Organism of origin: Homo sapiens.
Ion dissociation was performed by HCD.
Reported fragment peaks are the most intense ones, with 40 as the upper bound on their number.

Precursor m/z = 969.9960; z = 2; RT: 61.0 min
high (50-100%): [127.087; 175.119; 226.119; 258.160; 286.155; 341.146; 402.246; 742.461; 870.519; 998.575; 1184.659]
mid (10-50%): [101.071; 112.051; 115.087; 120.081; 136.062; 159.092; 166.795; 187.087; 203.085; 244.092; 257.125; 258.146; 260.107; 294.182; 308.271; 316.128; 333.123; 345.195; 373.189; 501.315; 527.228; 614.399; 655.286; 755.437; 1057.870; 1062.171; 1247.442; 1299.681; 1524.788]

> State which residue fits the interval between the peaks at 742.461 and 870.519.
The residue mass of glutamine (Q) is 128.059, which matches the gap of 128.058.

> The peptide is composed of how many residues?
Number of residues: 15.

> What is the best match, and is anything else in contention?
VWEPQDWQQQLVNIR
Conf.: near certain, 99%

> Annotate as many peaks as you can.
{"175.119": "y1 +R", "402.246": "y3 +NI", "501.315": "y4 +V", "614.399": "y5 +L", "742.461": "y6 +Q", "870.519": "y7 +Q", "998.575": "y8 +Q", "1184.659": "y9 +W", "1299.681": "y10 +D", "1524.788": "y12 +PQ", "286.155": "b2 +VW", "258.160": "a2", "226.119": "internal PQ", "244.092": "internal QD", "257.125": "internal QQ", "316.128": "internal WE", "341.146": "internal PQD", "527.228": "internal PQDW", "655.286": "internal PQDWQ", "101.071": "imm. Q", "159.092": "imm. W"}

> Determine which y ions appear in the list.
y1, y3, y4, y5, y6, y7, y8, y9, y10 and y12.

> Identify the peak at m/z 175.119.
m/z 175.119 represents y1, namely the last residue (R), charge 1+.

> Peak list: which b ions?
b2.

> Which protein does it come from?
Endonuclease III-like protein 1 (NTHL1, P78549), residues 78 to 92.